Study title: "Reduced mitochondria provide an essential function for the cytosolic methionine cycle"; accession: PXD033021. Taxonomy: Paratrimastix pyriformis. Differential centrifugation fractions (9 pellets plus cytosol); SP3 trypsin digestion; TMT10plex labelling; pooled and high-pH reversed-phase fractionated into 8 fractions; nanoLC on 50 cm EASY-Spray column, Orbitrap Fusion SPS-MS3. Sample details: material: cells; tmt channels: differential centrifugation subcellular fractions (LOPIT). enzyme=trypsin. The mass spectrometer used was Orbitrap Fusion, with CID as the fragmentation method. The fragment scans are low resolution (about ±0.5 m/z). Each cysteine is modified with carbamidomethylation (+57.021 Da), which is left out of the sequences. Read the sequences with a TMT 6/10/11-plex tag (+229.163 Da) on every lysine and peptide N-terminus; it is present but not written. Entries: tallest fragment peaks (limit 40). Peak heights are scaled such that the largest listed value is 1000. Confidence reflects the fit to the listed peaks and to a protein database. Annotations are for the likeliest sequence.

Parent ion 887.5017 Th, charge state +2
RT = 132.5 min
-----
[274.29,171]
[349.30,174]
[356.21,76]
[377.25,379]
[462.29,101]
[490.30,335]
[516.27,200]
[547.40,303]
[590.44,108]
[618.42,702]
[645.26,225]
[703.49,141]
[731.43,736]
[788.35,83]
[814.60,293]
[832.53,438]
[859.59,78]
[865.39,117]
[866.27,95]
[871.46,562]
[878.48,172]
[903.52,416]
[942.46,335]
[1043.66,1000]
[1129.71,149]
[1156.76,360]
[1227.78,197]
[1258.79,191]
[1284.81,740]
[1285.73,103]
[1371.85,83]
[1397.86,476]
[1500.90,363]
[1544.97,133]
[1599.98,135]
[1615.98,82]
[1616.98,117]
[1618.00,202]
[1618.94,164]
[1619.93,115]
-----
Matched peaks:
274.29 → y2
516.27 → y4
645.26 → y5
871.46 → y7
942.46 → y8
1043.66 → y9
1156.76 → y10
1227.78 → y11
1284.81 → y12
1397.86 → y13
377.25 → b1
490.30 → b2
547.40 → b3
618.42 → b4
731.43 → b5
832.53 → b6
903.52 → b7
1129.71 → b9
1258.79 → b10
1371.85 → b11
1500.90 → b12
1599.98 → b13
814.60 → b6-H2O
349.30 → a1
462.29 → a2
590.44 → a4
703.49 → a5
878.48 → parent-H2O 2+
1285.73 → y12 isotope
Assignment: FLGAITAPEELEVR (confidence 99%)
Formula: C78[13C]4H133N18[15N]O24
Calculated mass: 1772.9875 Da
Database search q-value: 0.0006
Protein's organism: Paratrimastix pyriformis
Neutral mass: 1772.989 Da